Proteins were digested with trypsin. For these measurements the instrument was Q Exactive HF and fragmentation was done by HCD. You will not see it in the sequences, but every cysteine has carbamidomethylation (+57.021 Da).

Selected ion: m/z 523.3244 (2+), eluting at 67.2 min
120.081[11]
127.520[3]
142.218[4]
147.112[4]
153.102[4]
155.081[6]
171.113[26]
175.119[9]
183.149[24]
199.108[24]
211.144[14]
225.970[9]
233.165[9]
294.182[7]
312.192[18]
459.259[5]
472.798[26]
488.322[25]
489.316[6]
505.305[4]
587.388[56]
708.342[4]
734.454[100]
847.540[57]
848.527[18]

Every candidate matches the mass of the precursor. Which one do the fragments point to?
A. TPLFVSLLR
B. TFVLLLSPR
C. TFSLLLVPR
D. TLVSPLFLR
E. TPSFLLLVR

A, namely TPLFVSLLR. Matches among the b and y ions: 9 for A, 2 for B, 2 for C, 2 for D and 4 for E.

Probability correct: 0.99
Annotated peaks:
120.081	imm(F)
171.113	a2
175.119	y1
183.149	internal PL-28
199.108	b2
211.144	internal PL
294.182	b3-18
312.192	b3
459.259	b4
472.798	y8^2+
488.322	y4
587.388	y5
734.454	y6
847.540	y7